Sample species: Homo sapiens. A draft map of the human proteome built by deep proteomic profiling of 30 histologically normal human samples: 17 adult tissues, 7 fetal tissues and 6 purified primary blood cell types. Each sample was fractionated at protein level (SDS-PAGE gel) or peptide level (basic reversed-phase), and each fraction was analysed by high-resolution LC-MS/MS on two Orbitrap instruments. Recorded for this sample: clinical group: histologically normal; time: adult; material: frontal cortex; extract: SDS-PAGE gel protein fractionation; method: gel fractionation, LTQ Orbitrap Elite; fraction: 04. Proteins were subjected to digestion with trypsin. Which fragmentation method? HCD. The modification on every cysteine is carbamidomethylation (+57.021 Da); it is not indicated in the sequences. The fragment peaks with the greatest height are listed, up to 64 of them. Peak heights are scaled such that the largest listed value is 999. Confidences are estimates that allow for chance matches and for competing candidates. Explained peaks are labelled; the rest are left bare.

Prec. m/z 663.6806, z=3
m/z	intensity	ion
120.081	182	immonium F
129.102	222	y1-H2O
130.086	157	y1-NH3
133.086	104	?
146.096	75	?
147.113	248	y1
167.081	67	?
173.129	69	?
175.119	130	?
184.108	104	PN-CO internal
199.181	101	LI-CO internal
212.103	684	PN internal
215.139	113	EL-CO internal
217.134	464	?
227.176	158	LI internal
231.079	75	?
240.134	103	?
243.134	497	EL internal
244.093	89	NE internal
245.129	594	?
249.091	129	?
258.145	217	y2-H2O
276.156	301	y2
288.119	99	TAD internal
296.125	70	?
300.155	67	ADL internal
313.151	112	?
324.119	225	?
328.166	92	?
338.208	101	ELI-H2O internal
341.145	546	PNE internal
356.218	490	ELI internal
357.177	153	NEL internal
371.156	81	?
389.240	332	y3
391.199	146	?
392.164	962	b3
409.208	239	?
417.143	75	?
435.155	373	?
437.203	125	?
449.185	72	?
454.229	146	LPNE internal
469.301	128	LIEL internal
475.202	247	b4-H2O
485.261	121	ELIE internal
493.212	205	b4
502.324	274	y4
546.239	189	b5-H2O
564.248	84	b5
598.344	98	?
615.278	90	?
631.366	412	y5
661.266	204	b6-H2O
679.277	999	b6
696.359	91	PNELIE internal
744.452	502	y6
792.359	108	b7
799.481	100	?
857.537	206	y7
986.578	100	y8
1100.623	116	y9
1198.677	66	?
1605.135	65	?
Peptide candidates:
* (ac)-AFMTADLPNELIELLEK (0.99)
PTMs: acetylation on the N-terminus | Explained intensity: 72% | Bonds covered: 14 of 16 | Neutral mass: 1988.020 Da | Order not shown by the fragments: A1-M3